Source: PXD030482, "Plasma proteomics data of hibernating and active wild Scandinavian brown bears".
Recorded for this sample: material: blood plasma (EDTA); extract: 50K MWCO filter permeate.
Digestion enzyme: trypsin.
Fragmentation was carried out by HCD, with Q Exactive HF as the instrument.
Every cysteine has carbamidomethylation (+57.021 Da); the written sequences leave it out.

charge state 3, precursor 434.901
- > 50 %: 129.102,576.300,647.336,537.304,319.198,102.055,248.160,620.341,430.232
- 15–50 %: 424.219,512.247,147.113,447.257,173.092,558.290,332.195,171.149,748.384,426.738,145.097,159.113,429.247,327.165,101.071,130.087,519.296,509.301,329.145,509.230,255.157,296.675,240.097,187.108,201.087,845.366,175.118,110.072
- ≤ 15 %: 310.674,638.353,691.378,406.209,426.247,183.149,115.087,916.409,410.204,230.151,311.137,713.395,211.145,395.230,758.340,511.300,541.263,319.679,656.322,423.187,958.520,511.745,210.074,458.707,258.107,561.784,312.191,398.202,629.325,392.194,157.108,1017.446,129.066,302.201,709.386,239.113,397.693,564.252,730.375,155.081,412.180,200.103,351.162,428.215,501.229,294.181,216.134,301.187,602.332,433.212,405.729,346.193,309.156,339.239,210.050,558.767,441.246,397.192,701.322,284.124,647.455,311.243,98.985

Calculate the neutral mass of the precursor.
Using (m/z − 1.00728) × 3, the mass is 1301.681 Da.

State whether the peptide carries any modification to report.
No modification to report.

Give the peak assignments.
147.113,y(1) +K
248.160,y(2) +T
319.198,y(3) +A
447.257,y(4) +Q
576.300,y(5) +E
647.336,y(6) +A
748.384,y(7) +T
958.520,y(9) +PL
173.092,b(3)^2 +ESK
129.102,y(1)-H2O
130.087,y(1)-NH3
230.151,y(2)-H2O
301.187,y(3)-H2O
429.247,y(4)-H2O
430.232,y(4)-NH3
558.290,y(5)-H2O
629.325,y(6)-H2O
730.375,y(7)-H2O
327.165,b(3)-H2O
424.219,b(4)-H2O
537.304,b(5)-H2O
638.353,b(6)-H2O
319.679,b(6)-H2O^2
709.386,b(7)-H2O
102.055,a(1)
183.149,int(PL-CO)
200.103,int(QA)
201.087,int(AE)
211.145,int(PL)
216.134,int(SK)
240.097,int(EQ-H2O)
258.107,int(EQ)
294.181,int(PLT-H2O)
311.137,int(AEQ-H2O)
312.191,int(PLT)
329.145,int(AEQ)
339.239,int(KPL)
101.071,imm(Q)

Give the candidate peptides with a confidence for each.
ESKPLTAEQATK (prob. 0.99)
Looks chimeric with: VSVTASGHTCQR, charge 3, m/z 434.88; its peaks: y(1) 175.118, b(2) 187.108, y(4) 564.252, y(6) 758.340, y(7) 845.366, y(8) 916.409